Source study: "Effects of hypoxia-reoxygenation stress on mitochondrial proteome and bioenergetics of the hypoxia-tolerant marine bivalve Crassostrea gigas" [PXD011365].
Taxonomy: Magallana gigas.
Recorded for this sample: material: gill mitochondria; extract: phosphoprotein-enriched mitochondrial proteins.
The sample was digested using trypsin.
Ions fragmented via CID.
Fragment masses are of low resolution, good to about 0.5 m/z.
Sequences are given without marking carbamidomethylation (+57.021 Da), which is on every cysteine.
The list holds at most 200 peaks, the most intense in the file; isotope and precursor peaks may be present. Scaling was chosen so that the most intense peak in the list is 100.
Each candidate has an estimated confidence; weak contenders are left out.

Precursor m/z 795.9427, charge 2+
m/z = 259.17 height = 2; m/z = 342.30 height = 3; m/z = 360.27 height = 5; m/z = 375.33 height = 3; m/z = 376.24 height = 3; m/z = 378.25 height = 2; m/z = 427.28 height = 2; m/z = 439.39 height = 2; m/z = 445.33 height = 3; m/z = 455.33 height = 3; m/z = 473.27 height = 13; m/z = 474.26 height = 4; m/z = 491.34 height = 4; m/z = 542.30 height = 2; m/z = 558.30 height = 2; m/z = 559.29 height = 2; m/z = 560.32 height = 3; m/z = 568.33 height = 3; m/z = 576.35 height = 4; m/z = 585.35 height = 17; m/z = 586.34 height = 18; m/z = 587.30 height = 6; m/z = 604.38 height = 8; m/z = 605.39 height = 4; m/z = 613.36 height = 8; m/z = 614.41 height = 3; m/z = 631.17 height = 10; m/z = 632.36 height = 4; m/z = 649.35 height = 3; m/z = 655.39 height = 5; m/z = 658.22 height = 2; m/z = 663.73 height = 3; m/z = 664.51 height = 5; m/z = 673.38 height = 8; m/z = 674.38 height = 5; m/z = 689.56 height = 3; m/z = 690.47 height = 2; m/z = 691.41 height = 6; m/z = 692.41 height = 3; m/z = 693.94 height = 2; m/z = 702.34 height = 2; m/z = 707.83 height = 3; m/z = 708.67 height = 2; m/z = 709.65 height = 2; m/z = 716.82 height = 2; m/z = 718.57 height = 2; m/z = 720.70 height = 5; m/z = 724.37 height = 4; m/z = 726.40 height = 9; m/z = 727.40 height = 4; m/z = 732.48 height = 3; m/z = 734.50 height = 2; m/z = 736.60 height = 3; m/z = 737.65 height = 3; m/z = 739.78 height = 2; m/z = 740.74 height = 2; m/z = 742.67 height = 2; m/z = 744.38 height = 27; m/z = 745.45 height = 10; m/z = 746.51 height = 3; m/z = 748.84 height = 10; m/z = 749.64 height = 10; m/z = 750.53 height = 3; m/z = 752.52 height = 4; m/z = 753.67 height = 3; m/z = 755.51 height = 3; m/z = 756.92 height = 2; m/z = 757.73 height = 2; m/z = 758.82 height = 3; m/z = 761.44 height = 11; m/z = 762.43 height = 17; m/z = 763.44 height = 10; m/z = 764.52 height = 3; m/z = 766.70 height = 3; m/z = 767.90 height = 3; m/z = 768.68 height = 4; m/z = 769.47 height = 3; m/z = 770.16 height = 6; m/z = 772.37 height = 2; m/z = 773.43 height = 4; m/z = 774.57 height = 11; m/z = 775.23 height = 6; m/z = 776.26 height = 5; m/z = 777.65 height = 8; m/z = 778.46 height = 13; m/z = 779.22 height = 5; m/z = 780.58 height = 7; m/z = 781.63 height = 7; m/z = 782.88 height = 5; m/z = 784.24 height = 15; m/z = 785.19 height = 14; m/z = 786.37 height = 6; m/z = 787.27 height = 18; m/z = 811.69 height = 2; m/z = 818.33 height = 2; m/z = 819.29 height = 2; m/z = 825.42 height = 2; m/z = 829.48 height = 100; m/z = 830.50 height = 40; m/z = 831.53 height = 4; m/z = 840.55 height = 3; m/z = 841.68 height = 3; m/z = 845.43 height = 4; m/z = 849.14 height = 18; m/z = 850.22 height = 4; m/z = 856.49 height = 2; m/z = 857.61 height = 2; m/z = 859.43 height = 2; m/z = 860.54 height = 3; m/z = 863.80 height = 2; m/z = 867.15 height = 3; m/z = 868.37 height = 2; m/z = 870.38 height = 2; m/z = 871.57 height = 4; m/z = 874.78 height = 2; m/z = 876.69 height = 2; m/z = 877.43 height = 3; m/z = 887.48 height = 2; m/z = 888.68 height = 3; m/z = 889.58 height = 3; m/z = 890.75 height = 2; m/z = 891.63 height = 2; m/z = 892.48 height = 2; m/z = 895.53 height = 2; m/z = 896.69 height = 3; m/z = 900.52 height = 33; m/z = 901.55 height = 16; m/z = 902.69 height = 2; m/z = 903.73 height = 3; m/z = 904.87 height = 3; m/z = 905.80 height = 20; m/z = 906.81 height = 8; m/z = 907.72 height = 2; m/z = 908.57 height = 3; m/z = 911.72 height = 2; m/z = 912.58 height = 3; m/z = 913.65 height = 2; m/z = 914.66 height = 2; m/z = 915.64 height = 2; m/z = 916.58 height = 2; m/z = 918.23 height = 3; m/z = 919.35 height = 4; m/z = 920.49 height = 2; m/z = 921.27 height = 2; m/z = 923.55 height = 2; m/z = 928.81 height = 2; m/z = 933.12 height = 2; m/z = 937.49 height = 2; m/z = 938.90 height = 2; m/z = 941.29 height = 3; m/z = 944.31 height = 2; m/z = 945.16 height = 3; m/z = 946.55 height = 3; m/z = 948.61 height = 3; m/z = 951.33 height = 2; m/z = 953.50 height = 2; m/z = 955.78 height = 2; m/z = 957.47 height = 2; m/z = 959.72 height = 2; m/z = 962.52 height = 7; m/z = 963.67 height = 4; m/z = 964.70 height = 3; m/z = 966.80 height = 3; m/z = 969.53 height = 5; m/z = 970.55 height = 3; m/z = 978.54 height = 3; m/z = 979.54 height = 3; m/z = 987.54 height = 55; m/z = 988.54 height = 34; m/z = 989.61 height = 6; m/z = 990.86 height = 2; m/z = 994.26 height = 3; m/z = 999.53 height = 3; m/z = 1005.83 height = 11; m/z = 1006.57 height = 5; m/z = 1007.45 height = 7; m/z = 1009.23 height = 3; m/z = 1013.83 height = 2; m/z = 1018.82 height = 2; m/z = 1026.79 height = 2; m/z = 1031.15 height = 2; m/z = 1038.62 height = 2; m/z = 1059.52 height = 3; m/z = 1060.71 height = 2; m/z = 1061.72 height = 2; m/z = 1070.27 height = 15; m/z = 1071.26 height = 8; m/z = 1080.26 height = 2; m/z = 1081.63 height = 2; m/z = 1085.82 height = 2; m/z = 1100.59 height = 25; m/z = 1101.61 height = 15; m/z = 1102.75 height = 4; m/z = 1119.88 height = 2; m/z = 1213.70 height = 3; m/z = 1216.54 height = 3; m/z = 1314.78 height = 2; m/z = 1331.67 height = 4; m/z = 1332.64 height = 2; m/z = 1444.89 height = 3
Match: EFTILSAPFPLDLK
Chance of being right: 99%
Other candidates: nothing close
Chemical formula: C77H119N15O21
Error: +0.2 ppm
Matched intensity: 44%
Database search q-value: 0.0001
Peaks accounted for: 259.17: b2-H2O+ | 473.27: b4-H2O+ | 474.26: b4-H2O+ M+1 | 491.34: b4+ | 568.33: y5-NH3+ | 576.35: a5+ | 585.35: y5+ | 586.34: b5-H2O+ | 587.30: b5-H2O+ M+1 | 604.38: b5+ | 605.39: b5+ M+1 | 673.38: b6-H2O+ | 674.38: b6-H2O+ M+1 | 691.41: b6+ | 692.41: b6+ M+1 | 732.48: y6+ | 744.38: b7-H2O+ | 745.45: b7-H2O+ M+1 | 762.43: b7+ | 763.44: b7+ M+1 | 829.48: y7+ | 830.50: y7+ M+1 | 859.43: b8+ | 900.52: y8+ | 901.55: y8+ M+1 | 969.53: y9-H2O+ | 987.54: y9+ | 988.54: y9+ M+1 | 1006.57: b9+ | 1100.59: y10+ | 1101.61: y10+ M+1 | 1213.70: y11+ | 1314.78: y12+ | 1331.67: b12+ | 1332.64: b12+ M+1